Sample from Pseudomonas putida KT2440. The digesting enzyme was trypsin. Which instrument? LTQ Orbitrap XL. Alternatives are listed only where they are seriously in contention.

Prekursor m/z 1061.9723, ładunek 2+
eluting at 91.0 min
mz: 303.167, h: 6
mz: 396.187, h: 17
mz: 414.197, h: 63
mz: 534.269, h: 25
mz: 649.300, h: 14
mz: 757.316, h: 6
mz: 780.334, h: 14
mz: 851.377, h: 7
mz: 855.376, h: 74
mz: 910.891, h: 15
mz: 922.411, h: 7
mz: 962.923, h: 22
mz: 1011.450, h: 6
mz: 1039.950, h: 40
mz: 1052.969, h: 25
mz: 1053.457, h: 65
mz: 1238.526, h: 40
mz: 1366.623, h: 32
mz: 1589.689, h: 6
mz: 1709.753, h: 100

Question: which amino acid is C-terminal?
Lysine (K)

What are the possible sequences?
TPSQPMDKGQMAAMDQQMK 0.99

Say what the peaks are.
b4-H2O (396.187), b4 (414.197), y4 (534.269), y5 (649.300), b7 (757.316), y6 (780.334), y7 (851.377), y15++ (855.376), y16-NH3++ (910.891), y8 (922.411), y17++ (962.923), y18++ (1011.450), prec-H2O++ (1052.969), y9 (1053.457), y11 (1238.526), y12 (1366.623), b15 (1589.689), y15 (1709.753)

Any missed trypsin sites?
Uncut after K8; total 1.

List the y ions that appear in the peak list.
y4, y5, y6, y7, y8, y9, y11, y12, y15, y17 and y18.

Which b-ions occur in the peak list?
b4, b7 and b15.

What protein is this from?
Uncharacterized protein (PP_5391, Q88BZ2), residues 87 to 105.